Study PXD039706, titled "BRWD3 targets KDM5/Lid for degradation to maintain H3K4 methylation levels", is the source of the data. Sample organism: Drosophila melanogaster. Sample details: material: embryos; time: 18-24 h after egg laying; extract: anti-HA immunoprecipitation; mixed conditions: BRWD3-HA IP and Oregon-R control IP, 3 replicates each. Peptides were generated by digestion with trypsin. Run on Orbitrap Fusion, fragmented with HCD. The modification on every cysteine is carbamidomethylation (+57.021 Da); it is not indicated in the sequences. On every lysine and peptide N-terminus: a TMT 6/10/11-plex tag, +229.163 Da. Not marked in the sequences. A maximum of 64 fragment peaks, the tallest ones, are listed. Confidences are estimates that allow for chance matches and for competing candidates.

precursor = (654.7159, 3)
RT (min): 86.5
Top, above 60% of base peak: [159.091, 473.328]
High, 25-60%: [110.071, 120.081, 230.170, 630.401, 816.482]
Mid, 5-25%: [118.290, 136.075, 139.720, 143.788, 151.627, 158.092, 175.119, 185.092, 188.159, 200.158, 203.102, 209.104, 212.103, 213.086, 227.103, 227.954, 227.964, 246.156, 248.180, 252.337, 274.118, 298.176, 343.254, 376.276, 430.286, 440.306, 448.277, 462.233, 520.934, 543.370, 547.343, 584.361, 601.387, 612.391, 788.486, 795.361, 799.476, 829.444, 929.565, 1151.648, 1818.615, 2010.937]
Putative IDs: {"LSLSWLTETTQPK": "very high, 99%"}
Molecular formula: C84[13C]8H150N18[15N]2O26 | Precursor mass error: +1.0 ppm | Matched intensity: 54% | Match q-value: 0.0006 | From protein: Rho GTPase activating protein at 1A, isoform E (RhoGAP1A, X2JC00) | Protein positions: 1159-1171 | Organism: Drosophila melanogaster | Order not shown by the fragments: T7-T10
Labelled peaks: y2 at 473.328, immonium W at 159.091, b4 at 630.401, cleaved tag at 230.170, b5 at 816.482, y1 at 376.276, b6 at 929.565, b3 at 543.370, b1 at 343.254, y3-17 at 584.361, b2 at 430.286, internal-TT at 203.102, a5 at 788.486, b4-18 at 612.391, internal-TT-18 at 185.092, y3 at 601.387, internal-SW at 274.118